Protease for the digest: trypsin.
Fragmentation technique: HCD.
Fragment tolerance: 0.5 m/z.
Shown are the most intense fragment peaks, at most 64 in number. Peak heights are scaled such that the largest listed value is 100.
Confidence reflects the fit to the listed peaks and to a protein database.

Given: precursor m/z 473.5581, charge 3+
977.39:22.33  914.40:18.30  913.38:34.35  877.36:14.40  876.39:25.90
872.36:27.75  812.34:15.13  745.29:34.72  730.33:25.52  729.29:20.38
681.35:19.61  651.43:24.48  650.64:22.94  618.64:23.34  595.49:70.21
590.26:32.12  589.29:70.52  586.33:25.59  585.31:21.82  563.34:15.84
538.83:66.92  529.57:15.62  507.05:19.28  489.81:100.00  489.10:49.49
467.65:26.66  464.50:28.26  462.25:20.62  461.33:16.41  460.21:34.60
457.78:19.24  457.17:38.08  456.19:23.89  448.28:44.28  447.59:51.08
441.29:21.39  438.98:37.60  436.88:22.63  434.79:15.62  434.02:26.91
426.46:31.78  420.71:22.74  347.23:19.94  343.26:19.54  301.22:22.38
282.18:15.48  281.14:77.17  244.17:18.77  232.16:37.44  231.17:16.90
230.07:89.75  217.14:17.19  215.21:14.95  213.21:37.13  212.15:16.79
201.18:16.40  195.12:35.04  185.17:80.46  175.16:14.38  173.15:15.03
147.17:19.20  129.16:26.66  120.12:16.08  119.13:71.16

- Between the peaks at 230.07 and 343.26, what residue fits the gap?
  The residue matching the gap of 113.19 is leucine or isoleucine (L/I), residue mass 113.08.

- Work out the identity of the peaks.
  y1 +K at 147.17 | y2 +P at 244.17 | y3 +G at 301.22 | y4 +M[+15.9949] at 448.28 | y5 +H at 585.31 | y6 +C[+57.0215] at 745.29 | y7 +M at 876.39 | y7++ at 438.98 | y8 +T at 977.39 | y8++ at 489.10 | y9++ +V at 538.83 | y10++ +L at 595.49 | b2 +TQ at 230.07 | b3 +L at 343.26 | y1-H2O at 129.16 | b2-H2O at 212.15 | p-H2O+++ at 467.65 | y7 iso1 at 877.36

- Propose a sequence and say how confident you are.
  TQLVTMC[+57.0215]HM[+15.9949]GPK
Confidence: 0.99
Could also be: -